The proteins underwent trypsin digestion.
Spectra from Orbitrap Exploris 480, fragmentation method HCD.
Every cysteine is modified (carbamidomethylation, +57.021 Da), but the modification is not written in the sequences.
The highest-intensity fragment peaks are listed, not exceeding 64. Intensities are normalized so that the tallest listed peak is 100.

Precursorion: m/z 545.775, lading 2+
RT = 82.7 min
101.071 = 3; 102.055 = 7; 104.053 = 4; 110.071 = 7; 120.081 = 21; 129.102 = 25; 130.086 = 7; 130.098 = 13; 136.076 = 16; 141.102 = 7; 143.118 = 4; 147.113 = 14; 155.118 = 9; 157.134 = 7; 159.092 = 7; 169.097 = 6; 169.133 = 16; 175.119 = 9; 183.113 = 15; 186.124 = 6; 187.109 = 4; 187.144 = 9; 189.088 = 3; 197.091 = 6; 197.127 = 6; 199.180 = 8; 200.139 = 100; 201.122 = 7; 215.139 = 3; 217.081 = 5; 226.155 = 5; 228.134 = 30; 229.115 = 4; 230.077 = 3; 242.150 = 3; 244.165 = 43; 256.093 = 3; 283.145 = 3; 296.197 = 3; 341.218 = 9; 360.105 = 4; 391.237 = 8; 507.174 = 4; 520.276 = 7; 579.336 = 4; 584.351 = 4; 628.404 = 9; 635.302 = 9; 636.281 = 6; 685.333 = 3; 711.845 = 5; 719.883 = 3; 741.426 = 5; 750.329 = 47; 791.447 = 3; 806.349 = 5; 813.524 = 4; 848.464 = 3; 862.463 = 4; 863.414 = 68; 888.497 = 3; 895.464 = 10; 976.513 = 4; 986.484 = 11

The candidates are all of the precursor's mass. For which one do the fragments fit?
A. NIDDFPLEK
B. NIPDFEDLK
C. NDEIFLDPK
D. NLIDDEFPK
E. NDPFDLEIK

Option D. Matched b and y ion counts: 4 for A, 4 for B, 4 for C, 9 for D and 3 for E.

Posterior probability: 99%
Marked peaks: {"imm. E": 102.055, "imm. F": 120.081, "y1-H2O+": 129.102, "y1-NH3+": 130.086, "y1+": 147.113, "a2+": 200.139, "y2-H2O+": 226.155, "b2+": 228.134, "y2+": 244.165, "b3+": 341.218, "int DDE": 360.105, "y3+": 391.237, "int DDEF": 507.174, "y4+": 520.276, "y5+": 635.302, "y6+": 750.329, "y7+": 863.414}